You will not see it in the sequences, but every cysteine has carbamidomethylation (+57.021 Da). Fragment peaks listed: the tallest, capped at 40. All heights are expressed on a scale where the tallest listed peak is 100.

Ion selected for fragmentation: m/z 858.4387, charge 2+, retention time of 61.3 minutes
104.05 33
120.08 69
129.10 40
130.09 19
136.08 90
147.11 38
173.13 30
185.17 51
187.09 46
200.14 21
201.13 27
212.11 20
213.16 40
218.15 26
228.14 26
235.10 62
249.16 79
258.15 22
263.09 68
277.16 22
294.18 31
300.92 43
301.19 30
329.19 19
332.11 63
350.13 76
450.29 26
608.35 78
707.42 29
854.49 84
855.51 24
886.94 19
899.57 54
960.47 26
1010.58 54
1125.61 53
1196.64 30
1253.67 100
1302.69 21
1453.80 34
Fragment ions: {"147.11": "y1+", "294.18": "y2+", "608.35": "y6+", "707.42": "y7+", "854.49": "y8+", "1010.58": "y10+", "1125.61": "y11+", "1196.64": "y12+", "1253.67": "y13+", "1453.80": "y15+", "263.09": "b2+", "350.13": "b3+", "129.10": "y1-H2O+", "130.09": "y1-NH3+", "277.16": "y2-NH3+", "332.11": "b3-H2O+", "235.10": "a2+", "173.13": "internal-SL-CO", "201.13": "internal-SL", "258.15": "internal-SLG", "329.19": "internal-SLGA", "104.05": "M immonium", "120.08": "F immonium"}
Top hit: MMSLGADGVFVGSGIFK (99%)
Mods: none | Elemental formula: C77H122N18O22S2 | Calculated mass: 1714.8422 Da | Error: +12.0 ppm | Matched intensity: 63% | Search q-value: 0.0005 | Measured neutral mass: 1714.863 Da | Termini: one end was not made by the enzyme

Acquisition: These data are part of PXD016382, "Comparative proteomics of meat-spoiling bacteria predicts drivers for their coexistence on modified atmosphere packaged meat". Experimental condition: material: bacterial cells; medium: meat simulation medium; time: exponential growth phase. The peptides come from proteins digested with trypsin. Recorded with HCD fragmentation (instrument: Q Exactive HF-X).